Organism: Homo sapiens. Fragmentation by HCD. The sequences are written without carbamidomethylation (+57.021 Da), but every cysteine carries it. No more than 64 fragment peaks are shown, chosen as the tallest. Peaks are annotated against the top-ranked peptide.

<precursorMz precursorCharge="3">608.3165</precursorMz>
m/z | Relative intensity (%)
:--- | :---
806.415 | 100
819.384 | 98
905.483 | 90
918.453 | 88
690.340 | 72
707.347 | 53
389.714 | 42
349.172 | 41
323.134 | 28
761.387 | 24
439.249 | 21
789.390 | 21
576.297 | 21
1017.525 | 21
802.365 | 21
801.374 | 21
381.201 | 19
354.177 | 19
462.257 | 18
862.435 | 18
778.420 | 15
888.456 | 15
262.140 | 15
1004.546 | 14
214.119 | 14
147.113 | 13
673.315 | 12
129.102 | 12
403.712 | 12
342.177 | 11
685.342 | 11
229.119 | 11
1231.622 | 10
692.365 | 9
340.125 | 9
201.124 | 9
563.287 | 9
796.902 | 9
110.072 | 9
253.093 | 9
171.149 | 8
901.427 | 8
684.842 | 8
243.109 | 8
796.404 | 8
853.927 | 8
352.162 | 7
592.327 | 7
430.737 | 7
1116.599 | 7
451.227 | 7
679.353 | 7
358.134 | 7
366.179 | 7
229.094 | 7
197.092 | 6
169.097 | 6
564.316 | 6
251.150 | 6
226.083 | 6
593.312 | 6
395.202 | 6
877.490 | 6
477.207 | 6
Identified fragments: 147.11 is y1 +K | 262.14 is y2 +D | 349.17 is y3 +S | 462.26 is y4 +L | 576.30 is y5 +N | 690.34 is y6 +N | 819.38 is y7 +E | 918.45 is y8 +V | 1017.53 is y9 +V | 1116.60 is y10 +V | 1231.62 is y11 +D | 684.84 is y12++ +H | 862.44 is y15++ +NQL | 214.12 is b2 +VN | 342.18 is b3 +Q | 707.35 is b6 +LHD | 354.18 is b6++ | 806.42 is b7 +V | 403.71 is b7++ | 905.48 is b8 +V | 1004.55 is b9 +V | 129.10 is y1-H2O | 673.32 is y6-NH3 | 801.37 is y7-H2O | 802.37 is y7-NH3 | 901.43 is y8-NH3 | 796.40 is y14-H2O++ | 796.90 is y14-NH3++ | 853.93 is y15-NH3++ | 197.09 is b2-NH3 | 789.39 is b7-NH3 | 395.20 is b7-NH3++ | 888.46 is b8-NH3 | 679.35 is a6 | 778.42 is a7 | 877.49 is a8 | 201.12 is int LS | 229.09 is int NN | 229.12 is int VE | 243.11 is int NQ | 251.15 is int LH | 253.09 is int HD | 340.13 is int ENN-H2O | 352.16 is int HDV | 358.13 is int ENN | 366.18 is int LHD | 451.23 is int HDVV | 110.07 is immonium H | 685.34 is y12++ M+1
Ranked matches:
  VNQLHDVVVENNLSDK (very strong)
Elemental formula: C77H127N23O28
Error: +3.1 ppm
Source protein: Replication factor C subunit 4 (RFC4, P35249)
Order not shown by the fragments: none